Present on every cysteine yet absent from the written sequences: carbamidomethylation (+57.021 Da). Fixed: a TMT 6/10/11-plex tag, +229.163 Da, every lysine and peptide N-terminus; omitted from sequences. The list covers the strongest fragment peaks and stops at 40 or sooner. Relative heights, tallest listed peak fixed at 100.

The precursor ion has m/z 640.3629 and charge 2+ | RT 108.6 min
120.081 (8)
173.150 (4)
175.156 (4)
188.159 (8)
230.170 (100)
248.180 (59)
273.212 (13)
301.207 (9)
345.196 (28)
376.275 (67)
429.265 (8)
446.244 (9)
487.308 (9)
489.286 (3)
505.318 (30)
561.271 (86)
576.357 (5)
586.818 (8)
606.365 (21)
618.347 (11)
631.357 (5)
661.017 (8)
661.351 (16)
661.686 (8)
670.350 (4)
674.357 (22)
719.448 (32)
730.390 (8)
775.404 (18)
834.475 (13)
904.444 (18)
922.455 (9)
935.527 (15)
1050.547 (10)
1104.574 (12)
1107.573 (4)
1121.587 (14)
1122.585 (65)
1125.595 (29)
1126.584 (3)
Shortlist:
1. DTDLTEK (confident, 99%)
Mods: only the fixed ones
Monoisotopic mass: 1278.7073 Da
Precursor error: +3.1 ppm
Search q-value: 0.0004
Source protein: GPI-specific phospholipase A2-like PGAP3 (PGAP3, Q96FM1)
Location: 160-166
Protein's organism: Homo sapiens
Residues whose order the peaks leave open: none
Peak labels: 376.28 [y1 +K] | 505.32 [y2 +E] | 606.37 [y3 +T] | 719.45 [y4 +L] | 834.48 [y5 +D] | 935.53 [y6 +T] | 345.20 [b1 +D] | 446.24 [b2 +T] | 561.27 [b3 +D] | 674.36 [b4 +L] | 775.40 [b5 +T] | 904.44 [b6 +E] | 487.31 [y2-H2O] | 631.36 [precursor-H2O++] | 230.17 [tag ion]

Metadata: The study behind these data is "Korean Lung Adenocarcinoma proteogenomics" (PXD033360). In terms of species, the sample is from Homo sapiens. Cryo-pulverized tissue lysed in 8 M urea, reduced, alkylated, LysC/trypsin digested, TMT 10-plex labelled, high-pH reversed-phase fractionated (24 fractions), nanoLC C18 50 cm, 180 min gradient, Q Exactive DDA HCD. Conditions of this sample: material: lung tissue; clinical group: never-smoker lung adenocarcinoma without EGFR or ALK alteration; extract: tryptic peptides, high-pH reversed-phase fraction, global proteome; fraction: 17. Digested with trypsin. Acquired on Q Exactive with HCD.